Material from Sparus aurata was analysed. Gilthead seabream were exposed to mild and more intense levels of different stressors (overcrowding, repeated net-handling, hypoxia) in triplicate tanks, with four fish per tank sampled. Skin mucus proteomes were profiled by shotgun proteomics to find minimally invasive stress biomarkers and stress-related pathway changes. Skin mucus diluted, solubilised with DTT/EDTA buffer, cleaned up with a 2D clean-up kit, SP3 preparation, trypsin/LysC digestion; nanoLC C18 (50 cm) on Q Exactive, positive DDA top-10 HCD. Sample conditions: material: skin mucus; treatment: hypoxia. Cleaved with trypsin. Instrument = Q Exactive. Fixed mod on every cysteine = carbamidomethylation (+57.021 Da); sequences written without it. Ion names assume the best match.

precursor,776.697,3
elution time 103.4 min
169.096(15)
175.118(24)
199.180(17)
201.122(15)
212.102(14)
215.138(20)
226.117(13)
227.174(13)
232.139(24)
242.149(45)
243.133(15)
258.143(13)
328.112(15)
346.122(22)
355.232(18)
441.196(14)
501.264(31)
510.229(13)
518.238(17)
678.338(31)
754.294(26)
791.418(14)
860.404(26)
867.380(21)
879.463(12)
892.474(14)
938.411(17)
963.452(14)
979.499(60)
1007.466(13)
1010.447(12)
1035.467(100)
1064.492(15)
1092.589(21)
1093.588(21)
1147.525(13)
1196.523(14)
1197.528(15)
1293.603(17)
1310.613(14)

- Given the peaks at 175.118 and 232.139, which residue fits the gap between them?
  A gap of 57.021 fits glycine (G), residue mass 57.021.

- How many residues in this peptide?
  Peptide length = 21 residues.

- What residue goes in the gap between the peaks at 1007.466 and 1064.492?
  gap=57.026; residue=glycine (G); residue mass=57.021

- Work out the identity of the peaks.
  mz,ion
1035.47,y9
860.40,b8
754.29,y6
232.14,y2
175.12,y1
867.38,y7
518.24,y9 2+
1293.60,b12
938.41,y8
1064.49,b10
1007.47,b9
1147.53,b11-H2O
510.23,y4

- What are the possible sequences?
  PRPYSMAGFGTQPAIEDYDGR (confidence 99%)

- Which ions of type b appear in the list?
  b8, b9, b10 and b12.